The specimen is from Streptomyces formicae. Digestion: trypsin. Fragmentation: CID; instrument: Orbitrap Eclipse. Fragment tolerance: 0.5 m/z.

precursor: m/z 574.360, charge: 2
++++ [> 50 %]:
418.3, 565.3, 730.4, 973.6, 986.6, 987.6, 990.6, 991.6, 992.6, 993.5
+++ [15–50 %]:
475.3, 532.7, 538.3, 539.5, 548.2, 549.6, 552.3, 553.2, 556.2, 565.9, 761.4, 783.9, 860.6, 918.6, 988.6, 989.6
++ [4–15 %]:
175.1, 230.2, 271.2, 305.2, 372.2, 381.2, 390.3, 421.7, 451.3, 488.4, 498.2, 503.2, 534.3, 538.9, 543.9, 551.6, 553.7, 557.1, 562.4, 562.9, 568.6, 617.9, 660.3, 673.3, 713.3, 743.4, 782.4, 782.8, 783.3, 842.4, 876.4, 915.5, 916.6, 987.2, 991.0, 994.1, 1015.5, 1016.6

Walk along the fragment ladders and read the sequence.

The precursor appears at m/z 574.360 with charge 2+; its neutral mass is 1146.705 Da.

y ladder from the C-terminus, baseline water + proton = 19.018:
y1 175.1: +156.1 = R
y? 488.4: +313.3 = a stretch that the mass alone does not identify
y? 673.3: +184.9 = perhaps A + N, or G + Q (order unknown)
y? 730.4: +57.1 = G
Between the last y ion and the whole peptide (MH+): 417.3 = L/I with the terminal +304.21

b series read N-terminus first; origin at a proton (1.007):
b1 418.3: +417.3 = L/I with the terminal +304.21
b2 475.3: +57.0 = G
b? 660.3: +185.0 = perhaps A + N, or G + Q (order unknown)
b? 761.4: +101.1 = T
b? 860.6: +99.2 = V
b? 973.6: +113.0 = L/I
From the final b ion to the full peptide (MH+, water subtracted): 156.1 = R

These singly charged ions give only part of the sequence: [+304.2071]-LG{185.0}TVLR. Each L may be isoleucine.

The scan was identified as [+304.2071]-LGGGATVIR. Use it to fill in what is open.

GGA accounts for the 185.0 gap (calc. 185.080).
Whole peptide: calculated 1146.705 Da, measured 1146.705.

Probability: 99%
Fragment assignments: y1+ at 175.1 | y2-NH3+ or y5-H2O++ at 271.2 | a1+ at 390.3 | b1+ at 418.3 | b2+ at 475.3 | y4+ at 488.4 | prec-H2O++ at 565.3 | b5+ at 660.3 | y7+ at 673.3 | y8-NH3+ at 713.3 | y8+ at 730.4 | b6-H2O+ at 743.4 | b6+ at 761.4 | b7-H2O+ at 842.4 | b7+ at 860.6 | b8+ at 973.6